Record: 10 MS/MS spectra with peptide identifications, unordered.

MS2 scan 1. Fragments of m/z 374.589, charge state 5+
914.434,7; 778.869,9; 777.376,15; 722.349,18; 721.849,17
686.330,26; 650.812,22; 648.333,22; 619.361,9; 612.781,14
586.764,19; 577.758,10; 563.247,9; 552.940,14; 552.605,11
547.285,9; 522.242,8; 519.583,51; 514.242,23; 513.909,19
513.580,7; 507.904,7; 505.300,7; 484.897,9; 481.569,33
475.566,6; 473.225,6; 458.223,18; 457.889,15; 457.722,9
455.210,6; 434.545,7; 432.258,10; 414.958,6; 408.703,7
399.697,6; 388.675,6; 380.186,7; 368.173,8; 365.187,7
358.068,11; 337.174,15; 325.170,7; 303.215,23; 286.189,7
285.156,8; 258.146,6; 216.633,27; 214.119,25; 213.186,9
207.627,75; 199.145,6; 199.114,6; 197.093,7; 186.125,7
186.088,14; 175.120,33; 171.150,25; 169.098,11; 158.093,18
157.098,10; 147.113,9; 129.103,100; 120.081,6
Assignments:
y_1	175.120
y_2	303.215
y_3	432.258
y_3(2+)	216.633
y_4	547.285
y_5	648.333
y_6	777.376
y_7	914.434
y_7(2+)	457.722
y_8(2+)	522.242
y_9(2+)	586.764
y_10(2+)	650.812
y_11(2+)	686.330
y_11(3+)	457.889
y_12(2+)	721.849
y_12(3+)	481.569
y_13(2+)	778.869
y_13(3+)	519.583
y_14(3+)	552.605
b_3	214.119
y_1-17	158.093
y_2-17	286.189
y_3-18(2+)	207.627
y_6-18(2+)	380.186
y_9-18(2+)	577.758
a_3	186.125
GV-28 internal	129.103
GV internal	157.098
VV-28 internal	171.150
NA internal	186.088
VV internal	199.145
KE internal	258.146
VNA internal	285.156
AKEE internal	458.223
y_14(3+) isotope	552.940
y_12(2+) isotope	722.349
Candidate: GGVVNAAKEEHETDEKR
Est. probability: 99%
Measured neutral mass: 1867.909 Da

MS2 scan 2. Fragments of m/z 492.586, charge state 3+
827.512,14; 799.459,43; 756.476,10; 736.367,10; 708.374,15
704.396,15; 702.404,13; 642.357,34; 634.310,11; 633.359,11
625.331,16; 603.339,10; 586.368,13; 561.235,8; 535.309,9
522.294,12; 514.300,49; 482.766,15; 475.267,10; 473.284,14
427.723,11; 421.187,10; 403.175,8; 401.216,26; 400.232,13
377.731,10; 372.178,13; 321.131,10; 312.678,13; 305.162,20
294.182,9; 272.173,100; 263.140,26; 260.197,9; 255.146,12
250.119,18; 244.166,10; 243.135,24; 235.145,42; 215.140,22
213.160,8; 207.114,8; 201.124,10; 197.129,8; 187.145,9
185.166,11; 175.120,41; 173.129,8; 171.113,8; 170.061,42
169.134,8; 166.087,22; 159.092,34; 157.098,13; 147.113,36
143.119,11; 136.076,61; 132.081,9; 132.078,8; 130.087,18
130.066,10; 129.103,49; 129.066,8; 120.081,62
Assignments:
y_1	175.120
y_2	272.173
y_3	401.216
y_4	514.300
y_5	642.357
b_2	263.140
b_5	634.310
y_2-17	255.146
y_5-17	625.331
y_5-18(2+)	312.678
a_2	235.145
LEE internal	372.178
imm Y	136.076
Candidate: YVLEEAEQLEPR
Est. probability: 99%
Measured neutral mass: 1474.736 Da

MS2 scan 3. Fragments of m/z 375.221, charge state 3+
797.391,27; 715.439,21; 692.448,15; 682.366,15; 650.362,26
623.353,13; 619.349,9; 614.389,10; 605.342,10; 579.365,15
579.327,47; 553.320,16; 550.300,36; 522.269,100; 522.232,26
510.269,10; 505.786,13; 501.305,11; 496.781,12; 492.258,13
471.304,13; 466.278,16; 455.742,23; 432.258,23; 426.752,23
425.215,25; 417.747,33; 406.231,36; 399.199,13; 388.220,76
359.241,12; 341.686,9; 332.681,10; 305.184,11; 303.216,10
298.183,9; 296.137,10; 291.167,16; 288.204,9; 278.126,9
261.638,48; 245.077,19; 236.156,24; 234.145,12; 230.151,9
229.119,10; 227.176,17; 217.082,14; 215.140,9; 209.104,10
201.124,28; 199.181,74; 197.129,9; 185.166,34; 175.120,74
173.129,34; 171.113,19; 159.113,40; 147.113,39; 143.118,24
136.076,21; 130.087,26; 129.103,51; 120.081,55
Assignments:
y_1	147.113
y_2	234.145
y_3	291.167
y_4	388.220
y_5	501.305
y_6	614.389
y_7	715.439
y_8(2+)	426.752
y_10(2+)	505.786
b_2	201.124
b_5	510.269
b_6	623.353
y_1-18	129.103
y_1-17	130.087
y_8-18(2+)	417.747
y_10-18(2+)	496.781
b_5-18	492.258
b_6-18	605.342
a_2	173.129
SAH-18 internal	278.126
SAH internal	296.137
Candidate: LSAHTILPGSK
Est. probability: 99%
Measured neutral mass: 1122.641 Da

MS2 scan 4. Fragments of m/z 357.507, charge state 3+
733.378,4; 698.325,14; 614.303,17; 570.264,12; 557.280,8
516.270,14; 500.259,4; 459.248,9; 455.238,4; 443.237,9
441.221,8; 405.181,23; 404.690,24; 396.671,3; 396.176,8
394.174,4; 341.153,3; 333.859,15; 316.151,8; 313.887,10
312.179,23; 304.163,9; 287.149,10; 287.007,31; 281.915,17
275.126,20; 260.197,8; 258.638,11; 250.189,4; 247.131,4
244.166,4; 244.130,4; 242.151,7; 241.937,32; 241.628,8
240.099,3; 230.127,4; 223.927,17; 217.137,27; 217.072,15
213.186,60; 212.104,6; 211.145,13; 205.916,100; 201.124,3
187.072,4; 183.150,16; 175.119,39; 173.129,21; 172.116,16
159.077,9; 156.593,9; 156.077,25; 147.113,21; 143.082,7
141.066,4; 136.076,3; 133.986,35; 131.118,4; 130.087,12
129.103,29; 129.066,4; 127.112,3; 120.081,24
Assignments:
y_1	175.119
y_2	304.163
y_3	441.221
y_4	570.264
y_5	698.325
y_5-17(2+)	341.153
y_6-18(2+)	404.690
y_6-17(2+)	405.181
a_2	217.137
Candidate: MIQQEHER
Est. probability: 99%
Measured neutral mass: 1069.499 Da

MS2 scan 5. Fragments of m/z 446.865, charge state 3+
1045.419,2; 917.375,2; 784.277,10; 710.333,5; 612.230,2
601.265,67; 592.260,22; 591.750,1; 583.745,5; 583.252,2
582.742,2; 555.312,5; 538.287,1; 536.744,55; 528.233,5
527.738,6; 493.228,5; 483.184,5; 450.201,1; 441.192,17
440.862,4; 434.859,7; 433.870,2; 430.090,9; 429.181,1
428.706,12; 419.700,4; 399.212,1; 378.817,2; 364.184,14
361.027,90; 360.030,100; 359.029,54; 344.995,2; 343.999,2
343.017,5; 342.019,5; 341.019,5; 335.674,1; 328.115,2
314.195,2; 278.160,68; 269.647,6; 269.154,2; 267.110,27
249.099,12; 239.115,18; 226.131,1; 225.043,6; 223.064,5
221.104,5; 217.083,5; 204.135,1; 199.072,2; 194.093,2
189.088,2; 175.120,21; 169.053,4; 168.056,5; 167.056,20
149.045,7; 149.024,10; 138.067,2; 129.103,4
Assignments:
y_1	175.120
y_4	555.312
y_4(2+)	278.160
y_5(2+)	335.674
y_6(2+)	364.184
y_7(2+)	428.706
y_8(2+)	493.228
y_9(2+)	536.744
y_10(2+)	601.265
b_2	267.110
b_4	483.184
b_5	612.230
b_7	784.277
b_10(2+)	582.742
y_2-17	314.195
y_3-17(2+)	226.131
y_4-17	538.287
y_4-18(2+)	269.154
y_4-17(2+)	269.647
y_6-17	710.333
y_7-18(2+)	419.700
y_9-18(2+)	527.738
y_9-17(2+)	528.233
y_10-18(2+)	592.260
b_2-18	249.099
a_2	239.115
precursor-18(3+)	440.862
precursor-17(3+)	441.192
ES-28 internal	189.088
ES-18 internal	199.072
ES internal	217.083
Candidate: HESEEGDSHRR
Est. probability: 99%
Measured neutral mass: 1337.573 Da

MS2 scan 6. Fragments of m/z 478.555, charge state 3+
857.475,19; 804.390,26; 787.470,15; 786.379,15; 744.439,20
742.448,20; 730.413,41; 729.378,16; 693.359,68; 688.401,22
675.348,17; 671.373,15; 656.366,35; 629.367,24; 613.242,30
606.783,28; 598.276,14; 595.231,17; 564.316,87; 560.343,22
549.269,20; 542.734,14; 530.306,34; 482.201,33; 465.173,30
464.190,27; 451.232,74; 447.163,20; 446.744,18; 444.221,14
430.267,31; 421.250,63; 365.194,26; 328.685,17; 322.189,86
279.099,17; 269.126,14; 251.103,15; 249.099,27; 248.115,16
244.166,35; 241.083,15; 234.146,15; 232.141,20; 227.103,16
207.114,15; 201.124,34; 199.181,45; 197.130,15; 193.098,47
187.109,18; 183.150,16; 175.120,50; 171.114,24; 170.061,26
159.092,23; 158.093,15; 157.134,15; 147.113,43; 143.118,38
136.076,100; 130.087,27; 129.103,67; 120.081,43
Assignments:
y_1	175.120
y_2	322.189
y_3	451.232
y_4	564.316
y_5	693.359
b_4	482.201
b_5	613.242
y_1-17	158.093
y_5-18	675.348
y_6-17	804.390
b_2-18	248.115
b_2-17	249.099
b_4-18	464.190
b_4-17	465.173
b_5-18	595.231
imm F	120.081
Candidate: QHESMQELEFR
Est. probability: 99%
Measured neutral mass: 1432.643 Da

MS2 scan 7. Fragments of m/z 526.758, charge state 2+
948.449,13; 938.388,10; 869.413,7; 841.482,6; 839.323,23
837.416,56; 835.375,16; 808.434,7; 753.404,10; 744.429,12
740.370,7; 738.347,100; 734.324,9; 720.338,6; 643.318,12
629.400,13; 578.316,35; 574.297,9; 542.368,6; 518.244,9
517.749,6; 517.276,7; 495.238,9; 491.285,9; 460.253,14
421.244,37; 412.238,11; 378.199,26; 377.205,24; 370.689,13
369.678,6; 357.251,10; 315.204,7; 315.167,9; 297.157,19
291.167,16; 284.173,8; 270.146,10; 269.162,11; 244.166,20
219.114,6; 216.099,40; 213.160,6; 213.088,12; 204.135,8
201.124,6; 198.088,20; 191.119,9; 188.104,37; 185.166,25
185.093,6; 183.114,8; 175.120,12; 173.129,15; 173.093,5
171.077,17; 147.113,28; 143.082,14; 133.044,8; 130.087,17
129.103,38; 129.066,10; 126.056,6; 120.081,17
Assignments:
y_1	147.113
y_2	204.135
y_3	291.167
y_4	378.199
y_5	491.285
y_6	578.316
y_7	738.347
y_7(2+)	369.678
y_8	837.416
b_2	216.099
b_3	315.167
y_1-18	129.103
y_1-17	130.087
y_7-18	720.338
b_2-18	198.088
b_3-18	297.157
a_2	188.104
precursor-18(2+)	517.749
precursor-17(2+)	518.244
TV-28 internal	173.129
TV-18 internal	183.114
TV internal	201.124
imm C(cam)	133.044
Candidate: NTVC(cam)SLSSGK
Est. probability: 99%
Measured neutral mass: 1051.501 Da

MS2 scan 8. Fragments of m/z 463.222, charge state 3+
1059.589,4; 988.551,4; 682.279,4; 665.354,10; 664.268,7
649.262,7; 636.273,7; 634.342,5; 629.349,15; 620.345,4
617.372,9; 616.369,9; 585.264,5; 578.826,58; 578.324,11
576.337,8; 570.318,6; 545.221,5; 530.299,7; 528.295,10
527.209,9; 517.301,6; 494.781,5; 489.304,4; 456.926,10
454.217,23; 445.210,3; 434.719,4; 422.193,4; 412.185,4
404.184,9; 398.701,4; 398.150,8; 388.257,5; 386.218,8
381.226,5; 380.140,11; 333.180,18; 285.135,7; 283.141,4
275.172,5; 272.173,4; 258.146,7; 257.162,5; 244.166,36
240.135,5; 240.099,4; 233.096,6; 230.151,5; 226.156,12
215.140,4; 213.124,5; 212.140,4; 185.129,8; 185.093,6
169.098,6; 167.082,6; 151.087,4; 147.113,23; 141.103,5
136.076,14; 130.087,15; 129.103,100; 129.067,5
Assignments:
y_1	147.113
y_4	489.304
y_5	576.337
b_5	649.262
y_1-18	129.103
y_1-17	130.087
b_2-64	185.093
b_5-64	585.264
b_6-17(2+)	398.150
imm Y	136.076
Candidate: TM(ox)REDYSDKVK
Est. probability: 90%
Measured neutral mass: 1386.644 Da

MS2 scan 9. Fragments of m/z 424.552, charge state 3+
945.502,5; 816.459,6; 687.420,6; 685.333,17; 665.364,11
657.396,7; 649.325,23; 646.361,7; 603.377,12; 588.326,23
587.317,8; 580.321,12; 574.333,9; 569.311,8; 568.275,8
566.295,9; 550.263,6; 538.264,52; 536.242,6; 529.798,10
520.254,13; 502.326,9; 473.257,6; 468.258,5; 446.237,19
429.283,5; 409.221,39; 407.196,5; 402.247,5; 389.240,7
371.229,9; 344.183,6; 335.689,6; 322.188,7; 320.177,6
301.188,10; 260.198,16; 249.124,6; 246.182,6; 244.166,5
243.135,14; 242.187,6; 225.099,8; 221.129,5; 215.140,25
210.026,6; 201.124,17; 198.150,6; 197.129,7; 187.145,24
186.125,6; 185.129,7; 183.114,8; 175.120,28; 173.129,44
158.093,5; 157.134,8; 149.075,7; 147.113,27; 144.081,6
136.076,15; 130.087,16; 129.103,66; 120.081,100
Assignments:
y_1	175.120
y_2	322.188
y_3	409.221
y_4	538.264
y_5	685.333
b_2	186.125
b_7	587.317
y_1-17	158.093
y_4-18	520.254
b_6-18	468.258
b_7-18	569.311
imm F	120.081
Candidate: GKGVGSTFESFR
Est. probability: 99%
Measured neutral mass: 1270.634 Da

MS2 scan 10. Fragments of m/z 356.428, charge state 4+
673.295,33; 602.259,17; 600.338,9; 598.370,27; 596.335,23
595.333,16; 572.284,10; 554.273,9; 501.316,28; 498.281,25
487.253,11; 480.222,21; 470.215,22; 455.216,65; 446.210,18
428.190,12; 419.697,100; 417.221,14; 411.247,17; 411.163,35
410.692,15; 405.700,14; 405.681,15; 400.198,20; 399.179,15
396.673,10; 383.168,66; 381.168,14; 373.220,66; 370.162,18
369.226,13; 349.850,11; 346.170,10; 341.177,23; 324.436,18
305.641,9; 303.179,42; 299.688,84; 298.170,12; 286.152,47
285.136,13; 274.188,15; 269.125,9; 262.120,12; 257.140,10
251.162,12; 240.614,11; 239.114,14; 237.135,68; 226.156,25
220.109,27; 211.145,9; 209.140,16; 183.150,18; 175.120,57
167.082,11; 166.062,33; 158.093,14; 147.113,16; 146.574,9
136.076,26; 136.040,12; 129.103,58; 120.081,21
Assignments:
y_1	175.120
y_2	303.179
y_3	417.221
b_2	237.135
b_5	572.284
b_7(2+)	419.697
b_8(2+)	455.216
y_1-17	158.093
y_2-17	286.152
y_3-17	400.198
b_5-18	554.273
b_6-18(2+)	346.170
b_7-18(2+)	410.692
b_8-18(2+)	446.210
a_2	209.140
imm F	120.081
Candidate: VHSFTHEAPNQR
Est. probability: 99%
Measured neutral mass: 1421.683 Da

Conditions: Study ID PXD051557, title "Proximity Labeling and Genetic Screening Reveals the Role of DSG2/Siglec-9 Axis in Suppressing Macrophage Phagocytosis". Organism: Homo sapiens. The study seeks cell-surface ligands of the immunosuppressive receptor Siglec-9 on A375 melanoma cells by APEX2 proximity labeling with a dimeric Siglec-9–APEX2–Fc bait, compared with a sialic acid-binding-deficient mutant bait, followed by streptavidin enrichment and label-free proteomics. Hits were cross-checked with CRISPR knockout screening, identifying DSG2 as a key ligand. Recorded for this sample: strain: A375 melanoma cell line; material: cells; extract: streptavidin enrichment of biotinylated proteins. The proteins underwent trypsin digestion. Precursors were fragmented using HCD; instrument: Q Exactive.